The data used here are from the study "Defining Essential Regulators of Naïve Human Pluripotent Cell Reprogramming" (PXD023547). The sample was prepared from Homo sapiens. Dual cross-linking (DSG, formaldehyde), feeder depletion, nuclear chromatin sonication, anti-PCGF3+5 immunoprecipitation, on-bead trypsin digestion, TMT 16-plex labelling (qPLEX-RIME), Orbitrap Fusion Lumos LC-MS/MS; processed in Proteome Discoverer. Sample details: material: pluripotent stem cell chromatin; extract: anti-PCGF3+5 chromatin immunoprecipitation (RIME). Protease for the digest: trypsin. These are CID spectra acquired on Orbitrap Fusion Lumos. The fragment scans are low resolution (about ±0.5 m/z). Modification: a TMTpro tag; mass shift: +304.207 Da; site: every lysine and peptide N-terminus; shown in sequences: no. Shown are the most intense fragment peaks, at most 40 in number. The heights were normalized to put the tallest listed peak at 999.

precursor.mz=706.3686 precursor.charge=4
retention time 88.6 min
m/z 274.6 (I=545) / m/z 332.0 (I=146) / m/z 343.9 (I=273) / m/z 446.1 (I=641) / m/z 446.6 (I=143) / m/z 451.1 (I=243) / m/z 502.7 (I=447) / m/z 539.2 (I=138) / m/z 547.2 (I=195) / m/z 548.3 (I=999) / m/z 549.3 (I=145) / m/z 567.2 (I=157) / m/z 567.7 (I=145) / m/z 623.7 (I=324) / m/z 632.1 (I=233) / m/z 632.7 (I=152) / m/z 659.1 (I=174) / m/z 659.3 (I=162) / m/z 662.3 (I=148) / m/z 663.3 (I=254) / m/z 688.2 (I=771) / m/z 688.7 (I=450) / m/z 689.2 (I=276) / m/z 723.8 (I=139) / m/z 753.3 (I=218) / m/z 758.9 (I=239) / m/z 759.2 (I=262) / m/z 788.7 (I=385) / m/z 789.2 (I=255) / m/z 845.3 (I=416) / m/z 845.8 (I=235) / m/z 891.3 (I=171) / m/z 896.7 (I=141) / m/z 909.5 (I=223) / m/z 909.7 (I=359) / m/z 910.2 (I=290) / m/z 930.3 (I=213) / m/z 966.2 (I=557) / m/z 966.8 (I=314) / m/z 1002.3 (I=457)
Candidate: EYFGEFGEIEAIELPMDPK
Probability correct: 0.99
Mods: only the fixed ones | Mass error: +2.5 ppm | Explained intensity: 55% | Bond coverage: 10 of 18 | Protein match: Heterogeneous nuclear ribonucleoprotein A/B (HNRNPAB, Q99729) | Residues: 172-190 | Measured neutral mass: 2821.445 Da | Order not fixed by the main ion series: E1-E5, F6-I9, P15-M16
What each peak is: y2 at 548.3 | y5²⁺ at 446.1 | b14²⁺ at 966.2 | y2²⁺ at 274.6 | b9²⁺ at 688.7 | y6²⁺ at 502.7 | b11²⁺ at 788.7 | b13²⁺ at 909.7 | y8²⁺ at 623.7 | y3 at 663.3 | y1 at 451.1 | b12²⁺ at 845.8 | b10²⁺ at 753.3 | b5 at 930.3 | y5 at 891.3 | y9²⁺ at 659.3 | y7²⁺ at 567.2 | y2+i at 549.3 | y10²⁺ at 723.8